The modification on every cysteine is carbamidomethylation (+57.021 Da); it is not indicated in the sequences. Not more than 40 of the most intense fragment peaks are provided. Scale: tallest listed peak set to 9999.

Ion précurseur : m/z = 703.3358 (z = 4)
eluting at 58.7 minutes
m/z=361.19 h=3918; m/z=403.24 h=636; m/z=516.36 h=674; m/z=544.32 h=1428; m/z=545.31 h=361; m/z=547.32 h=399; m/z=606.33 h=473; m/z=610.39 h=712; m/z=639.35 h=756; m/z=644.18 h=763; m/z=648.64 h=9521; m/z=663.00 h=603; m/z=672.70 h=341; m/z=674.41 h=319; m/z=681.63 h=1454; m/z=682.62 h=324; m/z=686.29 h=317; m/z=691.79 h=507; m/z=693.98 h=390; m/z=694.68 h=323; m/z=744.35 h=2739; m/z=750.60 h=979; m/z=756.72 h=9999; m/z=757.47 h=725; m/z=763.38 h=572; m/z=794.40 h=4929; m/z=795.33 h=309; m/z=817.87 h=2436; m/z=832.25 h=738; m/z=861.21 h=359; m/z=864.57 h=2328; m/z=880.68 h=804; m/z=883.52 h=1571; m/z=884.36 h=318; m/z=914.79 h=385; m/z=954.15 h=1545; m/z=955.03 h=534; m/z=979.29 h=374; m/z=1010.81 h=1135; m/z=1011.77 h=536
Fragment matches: {"y2": 361.19, "y4": 547.32, "y18³⁺": 756.72, "y19³⁺": 794.40, "y21³⁺": 864.57, "y22³⁺": 883.52, "b5": 544.32, "y18-H2O³⁺": 750.60, "b5 iso1": 545.31}
First choice: YGPLLFYEYGPRPEHTDDIADWR [90%]
PTMs: none | Formula: C131H180N32O38 | Theoretical neutral mass: 2809.3136 Da | Precursor mass error: +0.2 ppm | Cleavages seen: 6 of 22 | Protein match: DNA photolyase, putative (Tb11.01.4170, Q382U6) | Observed mass: 2809.314 Da

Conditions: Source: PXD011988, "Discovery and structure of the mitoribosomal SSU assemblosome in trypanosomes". Derived from Trypanosoma brucei brucei TREU927. Recorded for this sample: strain: TREU927; material: affinity-purified mitoribosomal small subunit assembly intermediate. The protease used was trypsin. Instrument for these spectra: LTQ Orbitrap Elite. Fragment m/z values are accurate only to about 0.5.